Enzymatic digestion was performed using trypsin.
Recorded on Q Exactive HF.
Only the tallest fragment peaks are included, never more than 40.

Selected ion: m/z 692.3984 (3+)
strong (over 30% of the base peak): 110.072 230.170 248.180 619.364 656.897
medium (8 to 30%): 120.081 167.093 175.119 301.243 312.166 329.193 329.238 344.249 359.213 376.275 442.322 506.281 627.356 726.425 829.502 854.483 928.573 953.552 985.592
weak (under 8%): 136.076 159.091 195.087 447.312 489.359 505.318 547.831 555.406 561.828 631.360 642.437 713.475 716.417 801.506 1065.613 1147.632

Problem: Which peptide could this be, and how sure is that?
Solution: (tmt)-EFLPIVGHVQVAQVPGR
Certainty: confident

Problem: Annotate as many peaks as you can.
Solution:
110.072 → immonium H
120.081 → immonium F
167.093 → int. GH-CO
175.119 → y1
195.087 → int. GH
230.170 → cleaved tag
312.166 → y3-NH3
329.193 → y3
359.213 → b1
506.281 → b2
561.828 → b8++
619.364 → b3
627.356 → y6
716.417 → b4
726.425 → y7
801.506 → a5
829.502 → b5
854.483 → y8
928.573 → b6
953.552 → y9
985.592 → b7
1147.632 → y11

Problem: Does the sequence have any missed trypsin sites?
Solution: No.

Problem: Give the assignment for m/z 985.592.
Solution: The ion at m/z 985.592 is b7, corresponding to the first 7 residues (EFLPIVG), charge 1+.

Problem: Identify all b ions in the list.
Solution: b1, b2, b3, b4, b5, b6, b7 and b8.

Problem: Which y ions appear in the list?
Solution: y1, y3, y6, y7, y8, y9 and y11.